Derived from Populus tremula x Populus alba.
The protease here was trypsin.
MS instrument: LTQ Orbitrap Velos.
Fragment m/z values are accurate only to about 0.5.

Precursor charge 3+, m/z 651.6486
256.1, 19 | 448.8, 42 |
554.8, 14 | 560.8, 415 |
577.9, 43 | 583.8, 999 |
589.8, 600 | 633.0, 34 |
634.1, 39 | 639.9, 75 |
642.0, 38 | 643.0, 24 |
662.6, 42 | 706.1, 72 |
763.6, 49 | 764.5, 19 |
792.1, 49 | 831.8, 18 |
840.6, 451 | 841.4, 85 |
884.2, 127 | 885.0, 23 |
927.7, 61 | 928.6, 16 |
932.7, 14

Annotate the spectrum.
448.8 (y8^2) | 662.6 (y12^2) | 706.1 (y13^2) | 763.6 (y14^2) | 792.1 (y15^2) | 840.6 (y16^2) | 560.8 (y16^3) | 884.2 (y17^2) | 589.8 (y17^3) | 927.7 (y18^2) | 583.8 (y17-18^3)

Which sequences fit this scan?
VSSPGDSPNTDGIHLQNSK - confident